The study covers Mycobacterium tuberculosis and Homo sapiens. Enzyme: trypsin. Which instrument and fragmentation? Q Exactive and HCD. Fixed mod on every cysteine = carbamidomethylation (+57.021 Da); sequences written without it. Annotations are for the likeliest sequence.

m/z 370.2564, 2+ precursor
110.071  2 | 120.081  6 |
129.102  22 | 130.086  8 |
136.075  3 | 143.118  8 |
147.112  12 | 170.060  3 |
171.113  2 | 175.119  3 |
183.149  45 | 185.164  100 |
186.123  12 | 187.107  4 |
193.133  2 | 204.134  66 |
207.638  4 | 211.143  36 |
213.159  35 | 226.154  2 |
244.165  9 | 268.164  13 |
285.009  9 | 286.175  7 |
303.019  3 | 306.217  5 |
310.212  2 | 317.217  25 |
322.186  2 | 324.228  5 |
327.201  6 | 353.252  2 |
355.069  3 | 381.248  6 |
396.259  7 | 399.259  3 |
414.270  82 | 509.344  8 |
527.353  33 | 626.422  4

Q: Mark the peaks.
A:
147.112,y1
204.134,y2
317.217,y3
414.270,y4
207.638,y4++
527.353,y5
626.422,y6
213.159,b2
129.102,y1-H2O
130.086,y1-NH3
186.123,y2-H2O
187.107,y2-NH3
396.259,y4-H2O
185.164,a2
143.118,internal-LG-CO
171.113,internal-LG
183.149,internal-LP-CO
211.143,internal-LP
268.164,internal-PLG
310.212,internal-VLP
324.228,internal-LPL
381.248,internal-LPLG

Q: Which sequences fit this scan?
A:
1) LVLPLGK | 99%

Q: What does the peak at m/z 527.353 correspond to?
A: The peak at m/z 527.353 belongs to y5, i.e. the last 5 residues (LPLGK), charge 1+.

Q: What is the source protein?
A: Coronin-1A (CORO1A, P31146, Homo sapiens), residues 60 to 66 (not unique: other genes encoding it, 2).